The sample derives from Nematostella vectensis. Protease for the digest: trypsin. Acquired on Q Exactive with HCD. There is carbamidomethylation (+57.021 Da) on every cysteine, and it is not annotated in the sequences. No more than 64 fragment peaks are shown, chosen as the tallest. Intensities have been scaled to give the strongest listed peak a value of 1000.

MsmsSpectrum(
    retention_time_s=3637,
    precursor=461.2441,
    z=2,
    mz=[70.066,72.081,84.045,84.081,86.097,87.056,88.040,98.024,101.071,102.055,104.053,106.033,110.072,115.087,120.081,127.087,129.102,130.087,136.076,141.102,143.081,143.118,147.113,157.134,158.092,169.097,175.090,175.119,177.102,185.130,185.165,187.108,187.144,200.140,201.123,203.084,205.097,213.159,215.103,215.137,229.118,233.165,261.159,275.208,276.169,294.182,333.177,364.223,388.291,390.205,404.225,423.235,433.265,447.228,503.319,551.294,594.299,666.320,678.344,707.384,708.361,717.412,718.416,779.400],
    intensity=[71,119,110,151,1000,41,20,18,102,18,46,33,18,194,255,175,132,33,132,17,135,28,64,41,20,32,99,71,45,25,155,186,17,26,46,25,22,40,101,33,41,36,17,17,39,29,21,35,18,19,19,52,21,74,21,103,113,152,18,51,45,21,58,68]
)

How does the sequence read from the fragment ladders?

The uncharged mass of the precursor at m/z 461.2441 (2+) is 920.474 Da.

y ions in order from the C-terminus, measured from water plus a proton (19.018):
y1 175.119: +156.101 = R
y2 276.169: +101.050 = T
y3 423.235: +147.066 = F
y4 551.294: +128.059 = Q
y5 666.320: +115.026 = D
y6 779.400: +113.080 = L/I
From the final y ion to the whole peptide (MH+): 142.08 = a gap consistent with A + A

From these steps alone: (142.08 Da)LDQFTR. Leu and Ile weigh the same, so both are written L.

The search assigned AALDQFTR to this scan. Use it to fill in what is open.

142.08 = AA (calculated 142.074)
Peptide mass: 920.472 Da (calculated).

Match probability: 99%
Annotated peaks:
immonium Q-NH3 84.045
immonium L/I 86.097
immonium D 88.040
immonium Q 101.071
a2+ 115.087
immonium F 120.081
b2+ 143.081
internal AL-CO 157.134
y1-NH3+ 158.092
y1+ 175.119
internal AL 185.130
internal LD-CO 201.123
internal LD 229.118
y2+ 276.169
y6++ 390.205
y3+ 423.235
y4+ 551.294
y5+ 666.320
y6+ 779.400